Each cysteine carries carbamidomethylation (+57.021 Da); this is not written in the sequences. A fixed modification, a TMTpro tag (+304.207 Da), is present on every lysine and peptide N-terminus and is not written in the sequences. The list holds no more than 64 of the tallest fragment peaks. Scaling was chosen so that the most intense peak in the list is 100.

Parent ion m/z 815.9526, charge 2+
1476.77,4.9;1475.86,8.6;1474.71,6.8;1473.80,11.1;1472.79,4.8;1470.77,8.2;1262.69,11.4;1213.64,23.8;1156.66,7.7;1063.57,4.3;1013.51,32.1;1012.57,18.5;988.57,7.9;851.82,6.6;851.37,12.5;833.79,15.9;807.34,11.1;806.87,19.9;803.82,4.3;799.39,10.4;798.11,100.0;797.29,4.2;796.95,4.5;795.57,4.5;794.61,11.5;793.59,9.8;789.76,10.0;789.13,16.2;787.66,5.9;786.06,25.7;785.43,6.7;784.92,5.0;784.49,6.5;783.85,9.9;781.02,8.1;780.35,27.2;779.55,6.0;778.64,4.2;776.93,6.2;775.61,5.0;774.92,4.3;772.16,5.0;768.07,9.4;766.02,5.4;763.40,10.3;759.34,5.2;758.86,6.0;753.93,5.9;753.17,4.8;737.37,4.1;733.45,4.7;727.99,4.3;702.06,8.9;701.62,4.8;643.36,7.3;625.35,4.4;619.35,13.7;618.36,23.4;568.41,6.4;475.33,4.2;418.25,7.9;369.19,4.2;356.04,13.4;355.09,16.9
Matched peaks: y3 +PPR at 369.19, y5 +AQ at 568.41, y7 +PE at 794.61, y8 +G at 851.37, y9 +H at 988.57, y11 +PA at 1156.66, y12 +G at 1213.64, b1 +L at 418.25, b2 +G at 475.33, b4 +PA at 643.36, b5 +H at 780.35, b8 +GPE at 1063.57, b10 +AQ at 1262.69, b4-H2O at 625.35, prec-H2O²⁺ at 806.87, y7 iso1 at 795.57
Putative peptide: LGPAHGPEAQPPR
Confidence: 0.99
Close rivals: none close
Molecular formula: C66[13C]7H116N20[15N]2O20
Precursor error: -0.3 ppm
Explained intensity: 24%
Bond coverage: 7 of 12
Source protein: Trehalase (KY5_1677, A0A291Q5C8)
Location: 54-66
Taxon: Streptomyces formicae
Observed mass: 1629.891 Da
Stretches of unproven order: P3-A4, P7-E8, A9-Q10, P11-R13

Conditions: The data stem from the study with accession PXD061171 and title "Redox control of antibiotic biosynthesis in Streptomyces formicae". Derived from Streptomyces formicae. Sample conditions: material: whole-cell biomass; medium: SFM agar; time: 5 days growth. Protease: trypsin. MS instrument: Orbitrap Eclipse | fragmentation: CID. Fragment masses are of low resolution, good to about 0.5 m/z.